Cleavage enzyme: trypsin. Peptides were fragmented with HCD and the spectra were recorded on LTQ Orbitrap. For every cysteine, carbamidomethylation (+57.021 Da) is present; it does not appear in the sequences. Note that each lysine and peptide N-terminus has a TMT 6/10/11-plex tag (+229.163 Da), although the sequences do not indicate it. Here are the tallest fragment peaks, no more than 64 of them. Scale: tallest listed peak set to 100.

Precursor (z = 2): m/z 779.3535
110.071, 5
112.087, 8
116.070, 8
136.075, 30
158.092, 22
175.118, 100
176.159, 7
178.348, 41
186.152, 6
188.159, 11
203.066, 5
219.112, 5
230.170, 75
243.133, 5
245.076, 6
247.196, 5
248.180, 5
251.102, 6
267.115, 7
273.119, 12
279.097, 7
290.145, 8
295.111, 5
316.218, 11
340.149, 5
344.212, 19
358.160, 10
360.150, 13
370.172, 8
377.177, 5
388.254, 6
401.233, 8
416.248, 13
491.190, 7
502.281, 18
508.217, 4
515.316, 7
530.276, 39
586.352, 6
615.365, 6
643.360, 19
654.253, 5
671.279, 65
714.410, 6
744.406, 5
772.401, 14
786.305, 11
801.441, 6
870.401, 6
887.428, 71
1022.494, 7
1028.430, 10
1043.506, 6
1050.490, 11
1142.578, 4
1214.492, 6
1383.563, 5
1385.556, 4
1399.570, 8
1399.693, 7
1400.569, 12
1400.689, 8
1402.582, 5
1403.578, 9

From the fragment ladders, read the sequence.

The 2+ precursor ion, m/z 779.3535, has neutral mass 1556.692 Da.

Starting from water plus a proton (19.018), the y series reads from the C-terminus:
y1 175.118: +156.100 = R
y2 290.145: +115.027 = D
y3 377.177: +87.032 = S
y4 508.217: +131.040 = M
y5 671.279: +163.062 = Y
y6 786.305: +115.026 = D
y8 1028.430: +242.125 = maybe E + L/I; order not shown
y? 1214.492: +186.062 = maybe W, or A + D, or E + G; order not shown
Spacing between the final y ion and MH+: 343.21 = N with the terminal +229.16

The b series is read from the N-terminus and starts from a proton (1.007):
b1 344.212: +343.205 = N with the terminal +229.16
b2 401.233: +57.021 = G
b3 530.276: +129.043 = E
b4 643.360: +113.084 = L/I
b5 772.401: +129.041 = E
b6 887.428: +115.027 = D
b7 1050.490: +163.062 = Y

It matches NGELEDYMSDR, which is 1556.698 Da by calculation. The steps do not tell L from I, so the letters chosen there are not shown by the ladders.

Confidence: very strong, 99%
Ions assigned: 175.118 y1, 230.170 intact tag, 887.428 b6, 671.279 y5, 530.276 b3, 136.075 imm(Y), 158.092 y1-NH3, 643.360 b4, 344.212 b1, 502.281 a3, 772.401 b5, 360.150 y3-NH3, 273.119 y2-NH3, 1050.490 b7, 786.305 y6, 316.218 a1, 1028.430 y8, 358.160 int(LED), 290.145 y2, 401.233 b2, 112.087 imm(R-NH3), 267.115 int(YM-CO), 1022.494 a7, 279.097 int(DY), 491.190 y4-NH3, 245.076 int(ED), 1214.492 y10, 251.102 int(DY-CO), 870.401 b6-NH3, 615.365 a4, 654.253 y5-NH3, 744.406 a5, 377.177 y3, 203.066 int(SD), 295.111 int(YM), 340.149 int(LED-H2O), 243.133 int(EL), 508.217 y4